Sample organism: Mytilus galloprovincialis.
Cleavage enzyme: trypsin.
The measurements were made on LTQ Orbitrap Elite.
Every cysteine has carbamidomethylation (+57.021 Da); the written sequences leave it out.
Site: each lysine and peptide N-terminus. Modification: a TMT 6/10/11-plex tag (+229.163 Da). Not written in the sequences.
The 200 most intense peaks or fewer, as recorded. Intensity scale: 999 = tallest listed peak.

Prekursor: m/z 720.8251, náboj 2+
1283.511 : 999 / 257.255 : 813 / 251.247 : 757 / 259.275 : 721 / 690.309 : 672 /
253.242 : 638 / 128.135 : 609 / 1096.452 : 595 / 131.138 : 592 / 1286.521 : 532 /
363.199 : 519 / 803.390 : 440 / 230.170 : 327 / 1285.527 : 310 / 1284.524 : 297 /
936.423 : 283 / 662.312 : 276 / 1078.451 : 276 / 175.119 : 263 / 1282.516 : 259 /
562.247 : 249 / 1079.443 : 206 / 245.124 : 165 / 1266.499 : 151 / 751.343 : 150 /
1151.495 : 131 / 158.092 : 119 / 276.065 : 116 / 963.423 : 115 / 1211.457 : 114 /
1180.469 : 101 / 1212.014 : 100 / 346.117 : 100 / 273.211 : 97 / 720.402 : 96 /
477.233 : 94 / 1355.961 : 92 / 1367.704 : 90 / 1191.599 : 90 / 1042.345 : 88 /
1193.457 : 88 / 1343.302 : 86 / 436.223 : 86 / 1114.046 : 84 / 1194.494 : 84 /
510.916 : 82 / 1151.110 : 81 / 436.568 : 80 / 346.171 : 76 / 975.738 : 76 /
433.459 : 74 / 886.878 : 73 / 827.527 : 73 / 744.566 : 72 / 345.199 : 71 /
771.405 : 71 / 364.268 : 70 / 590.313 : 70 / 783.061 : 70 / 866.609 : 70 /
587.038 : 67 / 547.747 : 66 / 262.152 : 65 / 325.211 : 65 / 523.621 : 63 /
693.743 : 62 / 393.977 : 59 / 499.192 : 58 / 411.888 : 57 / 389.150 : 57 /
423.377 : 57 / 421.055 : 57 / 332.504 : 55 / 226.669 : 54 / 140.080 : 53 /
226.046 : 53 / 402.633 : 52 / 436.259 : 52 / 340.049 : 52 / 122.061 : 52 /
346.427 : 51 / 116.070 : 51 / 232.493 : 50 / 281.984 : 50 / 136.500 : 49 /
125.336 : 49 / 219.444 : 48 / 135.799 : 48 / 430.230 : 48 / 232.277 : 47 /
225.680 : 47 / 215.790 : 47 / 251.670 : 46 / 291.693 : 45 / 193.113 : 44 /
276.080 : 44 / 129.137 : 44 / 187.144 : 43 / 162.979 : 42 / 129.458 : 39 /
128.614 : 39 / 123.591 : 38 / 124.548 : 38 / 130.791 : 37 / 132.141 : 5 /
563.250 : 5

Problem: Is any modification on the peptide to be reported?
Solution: No modifications to list.

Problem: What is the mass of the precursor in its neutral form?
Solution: Subtract 1.00728 from the m/z and multiply the result by 2: 1439.636 Da.

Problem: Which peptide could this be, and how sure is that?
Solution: DCGQLCDTSR
How sure: 99%
Not ruled out: none in contention

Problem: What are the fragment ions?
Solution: {"690.309": "b4", "128.135": "tag reporter", "1096.452": "y9", "131.138": "tag reporter", "363.199": "y3", "803.390": "b5", "230.170": "whole tag", "936.423": "y8", "662.312": "a4", "1078.451": "b7", "175.119": "y1", "562.247": "b3", "245.124": "y2-NH3", "751.343": "y6", "158.092": "y1-NH3", "963.423": "b6", "346.117": "int. CGQ", "477.233": "a2", "346.171": "y3-NH3", "345.199": "b1", "262.152": "y2", "389.150": "int. LCD", "129.137": "tag reporter", "132.141": "tag reporter+i", "563.250": "b3+i"}

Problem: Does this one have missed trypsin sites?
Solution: None present.